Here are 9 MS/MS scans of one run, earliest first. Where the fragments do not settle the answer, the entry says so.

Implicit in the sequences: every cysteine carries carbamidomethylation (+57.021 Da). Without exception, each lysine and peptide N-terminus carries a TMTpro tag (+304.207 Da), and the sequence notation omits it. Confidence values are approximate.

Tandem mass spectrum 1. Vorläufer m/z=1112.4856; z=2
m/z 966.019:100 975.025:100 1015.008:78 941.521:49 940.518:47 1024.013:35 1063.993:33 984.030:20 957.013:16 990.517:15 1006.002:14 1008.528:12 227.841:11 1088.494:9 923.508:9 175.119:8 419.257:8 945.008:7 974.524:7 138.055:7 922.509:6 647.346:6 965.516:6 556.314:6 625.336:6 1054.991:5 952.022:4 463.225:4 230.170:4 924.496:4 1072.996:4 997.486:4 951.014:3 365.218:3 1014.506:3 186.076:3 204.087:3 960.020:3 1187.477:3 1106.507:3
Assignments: 175.119 y1; 463.225 y4; 647.346 y6; 940.518 y9; 419.257 b1; 556.314 b2; 922.509 y9-H2O; 625.336 b3-H3PO4; 941.521 y9 isotope
Proposed sequence: NHS(+79.97)GS(+79.97)RT(+79.97)PPVALNSSR (85%)
Chemical formula: C76[13C]7H142N27[15N]2O36P3
Protein match: Serine/arginine repetitive matrix protein 2 (SRRM2, Q9UQ35)
Position in protein: 2098-2113
Neutral mass: 2222.957 Da

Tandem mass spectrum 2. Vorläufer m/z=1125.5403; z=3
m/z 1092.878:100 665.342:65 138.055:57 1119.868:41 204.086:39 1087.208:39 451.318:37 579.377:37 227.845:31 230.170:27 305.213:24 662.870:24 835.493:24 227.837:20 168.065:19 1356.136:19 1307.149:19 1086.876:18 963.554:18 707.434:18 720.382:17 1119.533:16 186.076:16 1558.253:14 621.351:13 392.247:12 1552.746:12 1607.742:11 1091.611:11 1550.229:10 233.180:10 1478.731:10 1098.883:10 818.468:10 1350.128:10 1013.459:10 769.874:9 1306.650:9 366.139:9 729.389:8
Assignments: 451.318 y1; 579.377 y2; 707.434 y3; 835.493 y4; 963.554 y5; 1091.611 y6; 1478.731 y9; 392.247 b1; 1013.459 b13²⁺; 818.468 y4-NH3; 1306.650 y17-H2O²⁺; 1307.149 y17-NH3²⁺; 662.870 b8-H3PO4²⁺; 720.382 b9-H3PO4²⁺; 1092.878 parent-H3PO4³⁺; 1119.533 parent-H2O³⁺; 1119.868 parent-NH3³⁺; 305.213 whole tag
Proposed sequence: SAS(+79.97)N(+0.98)GSKTDTEEEEEQQQQQK (90%)
Chemical formula: C116[13C]21H224N31[15N]6O58P
Protein match: Transcription factor 20 (TCF20, Q9UGU0)
Position in protein: 1755-1775
Neutral mass: 3373.599 Da

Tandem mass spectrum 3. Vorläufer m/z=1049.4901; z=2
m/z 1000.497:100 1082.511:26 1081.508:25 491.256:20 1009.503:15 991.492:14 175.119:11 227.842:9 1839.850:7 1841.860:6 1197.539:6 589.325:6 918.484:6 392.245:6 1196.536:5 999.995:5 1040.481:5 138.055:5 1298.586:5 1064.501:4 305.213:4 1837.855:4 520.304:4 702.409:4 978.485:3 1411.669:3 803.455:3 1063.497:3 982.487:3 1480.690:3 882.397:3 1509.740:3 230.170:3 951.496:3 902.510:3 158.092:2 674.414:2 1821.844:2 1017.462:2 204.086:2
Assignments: 175.119 y1; 491.256 y4; 1081.508 y10; 1196.536 y11; 392.245 b1; 520.304 b2; 158.092 y1-NH3; 1063.497 y10-H2O; 589.325 b3-H2O; 702.409 b4-H2O; 803.455 b5-H3PO4; 918.484 b6-H3PO4; 999.995 parent-H3PO4²⁺; 305.213 whole tag; 1000.497 parent-H3PO4²⁺ isotope; 1064.501 y10-H2O isotope; 1082.511 y10 isotope; 1197.539 y11 isotope
Proposed sequence: SQSLT(+79.97)N(+0.98)SLSTSDTSQR at M+1 (85%)
Chemical formula: C74[13C]7H139N22[15N]2O38P
Protein match: Synapsin-3 (SYN3, O14994)
Position in protein: 539-554
Neutral mass: 2096.966 Da (M+1 peak)

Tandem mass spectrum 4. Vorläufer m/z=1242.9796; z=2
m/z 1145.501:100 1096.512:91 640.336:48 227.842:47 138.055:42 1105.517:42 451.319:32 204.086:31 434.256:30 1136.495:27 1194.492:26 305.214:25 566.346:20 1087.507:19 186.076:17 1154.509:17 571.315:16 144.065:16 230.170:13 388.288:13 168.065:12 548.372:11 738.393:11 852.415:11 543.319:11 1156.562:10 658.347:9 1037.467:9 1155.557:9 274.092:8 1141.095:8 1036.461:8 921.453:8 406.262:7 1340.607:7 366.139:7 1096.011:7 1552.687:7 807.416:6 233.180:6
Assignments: 451.319 y1; 566.346 y2; 738.393 y4; 434.256 b1; 571.315 b2; 807.416 y5-H3PO4; 921.453 y6-H3PO4; 1155.557 y8-H3PO4; 640.336 b3-H3PO4; 852.415 b5-H3PO4; 406.262 a1; 543.319 a2; 305.214 whole tag; 1156.562 y8-H3PO4 isotope
Proposed sequence: EHS(+79.97)PDS(+79.97)DAYNS(+79.97)GDDK (95%)
Chemical formula: C81[13C]14H146N21[15N]4O46P3
Protein match: Zinc finger CCCH domain-containing protein 13 (ZC3H13, Q5T200)
Position in protein: 843-857
Neutral mass: 2483.945 Da

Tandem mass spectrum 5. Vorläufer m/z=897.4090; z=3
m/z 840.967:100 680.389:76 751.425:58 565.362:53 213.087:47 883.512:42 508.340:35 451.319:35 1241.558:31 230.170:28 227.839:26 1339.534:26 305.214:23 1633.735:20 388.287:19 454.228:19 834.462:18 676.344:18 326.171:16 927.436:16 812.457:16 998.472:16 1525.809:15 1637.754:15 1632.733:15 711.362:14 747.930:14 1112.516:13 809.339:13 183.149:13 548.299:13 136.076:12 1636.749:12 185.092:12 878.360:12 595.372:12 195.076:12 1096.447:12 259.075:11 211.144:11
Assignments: 451.319 y1; 508.340 y2; 565.362 y3; 680.389 y4; 751.425 y5; 676.344 y10²⁺; 809.339 b4; 1096.447 b7; 1339.534 b9; 834.462 y6-CH4SO; 548.299 b3-H3PO4; 711.362 b4-H3PO4; 878.360 b5-H2O; 927.436 b6-H3PO4; 998.472 b7-H3PO4; 1112.516 b8-H3PO4; 1241.558 b9-H3PO4; 185.092 PD-CO internal; 213.087 PD internal; 326.171 PDL internal; 454.228 PDLQ internal; 136.076 imm Y; 305.214 whole tag
Proposed sequence: SS(+79.97)SYSEANEPDLQM(+15.99)AN(+0.98)GGK (90%)
Chemical formula: C96[13C]14H175N24[15N]4O45PS
Protein match: Disabled homolog 2-interacting protein (DAB2IP, Q5VWQ8)
Position in protein: 726-744
Neutral mass: 2689.205 Da

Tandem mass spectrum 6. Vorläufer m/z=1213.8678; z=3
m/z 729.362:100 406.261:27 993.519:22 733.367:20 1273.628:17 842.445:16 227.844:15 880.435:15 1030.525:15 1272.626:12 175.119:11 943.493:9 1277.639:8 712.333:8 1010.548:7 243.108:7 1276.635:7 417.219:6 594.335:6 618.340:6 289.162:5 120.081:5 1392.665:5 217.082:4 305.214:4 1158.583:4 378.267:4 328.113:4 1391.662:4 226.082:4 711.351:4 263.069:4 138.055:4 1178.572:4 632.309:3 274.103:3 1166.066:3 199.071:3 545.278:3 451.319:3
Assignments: 175.119 y1; 289.162 y2; 417.219 y3; 545.278 y4; 632.309 y5; 729.362 y6; 842.445 y7; 943.493 y8; 1030.525 y9; 1158.583 y10; 1272.626 y11; 406.261 b1; 618.340 b3; 733.367 b4; 880.435 b5; 993.519 b6; 711.351 y6-H2O; 712.333 y6-NH3; 1276.635 b9-H3PO4; 1391.662 b10-H3PO4; 378.267 a1; 199.071 DT-H2O internal; 217.082 DT internal; 243.108 NQ internal; 263.069 M(+15.99)D internal; 274.103 DTG internal; 328.113 PDD internal; 120.081 imm F; 305.214 whole tag; 1273.628 y11 isotope; 1277.639 b9-H3PO4 isotope; 1392.665 b10-H3PO4 isotope
Proposed sequence: TPDDFLN(+0.98)S(+79.97)VDEM(+15.99)DTGDTINQSTLPSQQNR (90%)
Chemical formula: C140[13C]7H233N38[15N]2O63PS
Protein match: Transcriptional coactivator YAP1 (YAP1, P46937)
Position in protein: 412-440
Neutral mass: 3638.582 Da

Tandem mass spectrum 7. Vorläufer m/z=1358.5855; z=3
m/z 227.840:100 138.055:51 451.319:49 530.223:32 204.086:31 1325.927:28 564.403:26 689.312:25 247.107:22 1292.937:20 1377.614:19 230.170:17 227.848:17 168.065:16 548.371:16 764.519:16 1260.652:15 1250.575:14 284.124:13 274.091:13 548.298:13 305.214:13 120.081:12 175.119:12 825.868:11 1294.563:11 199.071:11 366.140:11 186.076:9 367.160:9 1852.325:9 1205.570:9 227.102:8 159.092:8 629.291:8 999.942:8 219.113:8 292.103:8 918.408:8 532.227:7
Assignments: 451.319 y1; 564.403 y2; 764.519 y4; 548.298 b2; 1205.570 b7; 1377.614 b9; 689.312 b9²⁺; 918.408 b13²⁺; 999.942 b14²⁺; 159.092 imm W; 305.214 whole tag
Proposed sequence: QDRENEEGDTGNWYSSDEDEGGS(+79.97)SVT(+79.97)SILK at M+1 (10%); else QDRENEEGDTGNWYSSDEDEGGSS(+79.97)VT(+79.97)SILK at M+1 (10%); else QDRENEEGDTGNWYSSDEDEGGS(+79.97)S(+79.97)VTSILK at M+1 (10%); else QDRENEEGDTGNWYSS(+79.97)DEDEGGSSVT(+79.97)SILK at M+1 (10%)
Neutral mass: 4072.735 Da (M+1 peak)

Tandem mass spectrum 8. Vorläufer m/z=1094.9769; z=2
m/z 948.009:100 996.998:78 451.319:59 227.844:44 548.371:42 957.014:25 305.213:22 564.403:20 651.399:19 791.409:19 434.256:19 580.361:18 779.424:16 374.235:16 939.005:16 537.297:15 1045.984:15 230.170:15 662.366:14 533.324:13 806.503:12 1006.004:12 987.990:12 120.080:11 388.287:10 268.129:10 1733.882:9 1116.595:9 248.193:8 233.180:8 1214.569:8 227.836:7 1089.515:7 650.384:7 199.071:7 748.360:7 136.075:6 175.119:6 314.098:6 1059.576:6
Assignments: 451.319 y1; 564.403 y2; 806.503 y4; 748.360 b3; 1214.569 y8-H3PO4; 537.297 b2-H3PO4; 650.384 b3-H3PO4; 779.424 b4-H3PO4; 1045.984 parent-H3PO4²⁺; 136.075 imm Y; 305.213 whole tag
Proposed sequence: S(+79.97)YLEGS(+79.97)S(+79.97)DNQLK (90%)
Chemical formula: C72[13C]14H142N17[15N]4O38P3
Protein match: Probable ATP-dependent RNA helicase DDX20 (DDX20, Q9UHI6)
Position in protein: 672-683
Neutral mass: 2187.939 Da

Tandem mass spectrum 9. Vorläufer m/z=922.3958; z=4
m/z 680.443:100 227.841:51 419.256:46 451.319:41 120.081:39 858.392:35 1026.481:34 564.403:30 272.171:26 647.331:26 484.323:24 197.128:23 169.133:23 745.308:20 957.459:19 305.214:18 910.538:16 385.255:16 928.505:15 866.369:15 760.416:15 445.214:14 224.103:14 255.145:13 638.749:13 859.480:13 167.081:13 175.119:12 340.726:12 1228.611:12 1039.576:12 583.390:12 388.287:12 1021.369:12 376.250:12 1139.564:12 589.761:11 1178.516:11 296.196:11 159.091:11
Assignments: 175.119 y1; 272.171 y2; 385.255 y3; 484.323 y4; 583.390 y5; 680.443 y6; 340.726 y6²⁺; 910.538 y8; 1039.576 y9; 419.256 b1; 255.145 y2-NH3; 296.196 PVV internal; 159.091 imm W; 305.214 whole tag
Proposed sequence: NPWS(+79.97)DDES(+79.97)KS(+79.97)ES(+79.97)DLEETEPVVIPR (75%)
Neutral mass: 3685.554 Da

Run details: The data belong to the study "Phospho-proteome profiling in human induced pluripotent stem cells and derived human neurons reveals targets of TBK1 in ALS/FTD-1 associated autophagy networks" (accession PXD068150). Species: Homo sapiens. Conditions of this sample: method: TMTpro 18-plex, Orbitrap HCD MS2. Proteins were subjected to digestion with trypsin. Precursor fragmentation: HCD.